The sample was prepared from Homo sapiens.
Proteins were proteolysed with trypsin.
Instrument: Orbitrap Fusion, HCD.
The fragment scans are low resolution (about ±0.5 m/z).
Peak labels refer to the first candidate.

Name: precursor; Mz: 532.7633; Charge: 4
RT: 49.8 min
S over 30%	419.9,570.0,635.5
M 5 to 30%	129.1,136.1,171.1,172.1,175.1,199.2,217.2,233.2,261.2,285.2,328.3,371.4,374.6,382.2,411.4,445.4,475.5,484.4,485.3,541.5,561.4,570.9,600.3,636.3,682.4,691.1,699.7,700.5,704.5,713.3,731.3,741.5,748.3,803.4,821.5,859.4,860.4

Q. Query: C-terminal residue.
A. R, arginine.

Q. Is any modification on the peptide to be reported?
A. No, none to report.

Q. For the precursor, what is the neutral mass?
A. In daltons, 2127.024, from (m/z − 1.00728) × 4.

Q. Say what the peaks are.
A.
175.1 → y1
741.5 → y6
371.4 → y6 2+
419.9 → y7 2+
484.4 → y8 2+
541.5 → y9 2+
570.0 → y10 2+
635.5 → y11 2+
382.2 → b3
600.3 → b5
731.3 → b6
859.4 → b7
821.5 → y7-NH3
713.3 → b6-H2O
217.2 → a2
860.4 → b7 isotope

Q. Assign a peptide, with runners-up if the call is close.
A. MIHMSMQMGNEPPISLRR, firm